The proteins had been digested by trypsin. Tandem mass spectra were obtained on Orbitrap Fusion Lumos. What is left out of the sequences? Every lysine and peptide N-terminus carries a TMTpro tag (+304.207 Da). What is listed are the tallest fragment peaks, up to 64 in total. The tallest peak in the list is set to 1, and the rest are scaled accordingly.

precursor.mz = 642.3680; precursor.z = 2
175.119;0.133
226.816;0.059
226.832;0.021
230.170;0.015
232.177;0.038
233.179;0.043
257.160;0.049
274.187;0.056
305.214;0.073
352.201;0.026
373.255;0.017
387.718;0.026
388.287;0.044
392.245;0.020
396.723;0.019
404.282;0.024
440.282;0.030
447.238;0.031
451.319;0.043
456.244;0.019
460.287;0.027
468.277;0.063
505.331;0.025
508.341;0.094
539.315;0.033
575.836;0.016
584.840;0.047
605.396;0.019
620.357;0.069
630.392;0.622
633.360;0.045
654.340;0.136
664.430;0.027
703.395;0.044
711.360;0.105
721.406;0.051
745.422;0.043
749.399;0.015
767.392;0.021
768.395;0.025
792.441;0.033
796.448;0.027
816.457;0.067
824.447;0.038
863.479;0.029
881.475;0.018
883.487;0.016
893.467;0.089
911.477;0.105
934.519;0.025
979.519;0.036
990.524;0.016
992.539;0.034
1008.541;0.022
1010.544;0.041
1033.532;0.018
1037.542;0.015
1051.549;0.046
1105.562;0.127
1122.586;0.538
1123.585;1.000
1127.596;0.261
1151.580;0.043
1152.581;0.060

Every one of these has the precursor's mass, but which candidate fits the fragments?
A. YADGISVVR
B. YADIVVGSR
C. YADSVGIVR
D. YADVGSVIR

Select A (YADGISVVR).

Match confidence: very high, 99%
Ions assigned: y_1 175.12 | y_2-NH3 257.16 | y_2 274.19 | whole tag 305.21 | y_3 373.26 | a_1 440.28 | y_4 460.29 | b_1 468.28 | b_2 539.32 | y_6 630.39 | prec-H2O^2 633.36 | b_3 654.34 | b_4 711.36 | y_7 745.42 | a_5 796.45 | y_8 816.46 | b_5 824.45 | a_6 883.49 | b_6-H2O 893.47 | b_6 911.48 | b_7-H2O 992.54 | b_7 1010.54